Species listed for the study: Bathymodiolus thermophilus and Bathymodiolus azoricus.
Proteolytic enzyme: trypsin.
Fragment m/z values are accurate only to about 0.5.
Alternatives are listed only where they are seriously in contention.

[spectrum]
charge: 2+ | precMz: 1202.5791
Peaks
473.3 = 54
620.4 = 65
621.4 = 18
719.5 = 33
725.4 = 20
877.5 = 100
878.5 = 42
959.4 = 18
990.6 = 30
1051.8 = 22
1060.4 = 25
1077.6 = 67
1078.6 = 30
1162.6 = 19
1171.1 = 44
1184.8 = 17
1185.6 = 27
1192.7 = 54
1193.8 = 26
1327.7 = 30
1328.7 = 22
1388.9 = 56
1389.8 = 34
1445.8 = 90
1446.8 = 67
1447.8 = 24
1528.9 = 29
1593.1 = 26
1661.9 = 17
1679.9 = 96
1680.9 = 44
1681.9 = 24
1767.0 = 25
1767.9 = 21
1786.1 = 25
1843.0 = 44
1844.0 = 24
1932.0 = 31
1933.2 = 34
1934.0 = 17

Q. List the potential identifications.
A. IGDYLYSM(+15.99)GPVDSLGTVFSPNR
Assignment confidence: 99%

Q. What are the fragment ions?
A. 473.3 y4, 620.4 y5, 719.5 y6, 877.5 y8, 990.6 y9, 1077.6 y10, 1192.7 y11, 1388.9 y13, 1445.8 y14, 1593.1 y15, 1679.9 y16, 1843.0 y17, 1060.4 y19(2+), 725.4 b6, 959.4 b8, 1327.7 b12, 1932.0 b18, 1661.9 y16-H2O, 1767.0 b17-H2O, 621.4 y5 M+1, 878.5 y8 M+1, 1078.6 y10 M+1, 1328.7 b12 M+1, 1389.8 y13 M+1, 1446.8 y14 M+1, 1680.9 y16 M+1, 1767.9 b17-H2O M+1, 1844.0 y17 M+1, 1933.2 b18 M+1

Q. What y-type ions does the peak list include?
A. y4, y5, y6, y8, y9, y10, y11, y13, y14, y15, y16, y17 and y19.

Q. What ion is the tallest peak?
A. The ion at m/z 877.5 is y8, corresponding to the last 8 residues (GTVFSPNR), charge 1+.

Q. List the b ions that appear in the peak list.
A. b6, b8, b12 and b18.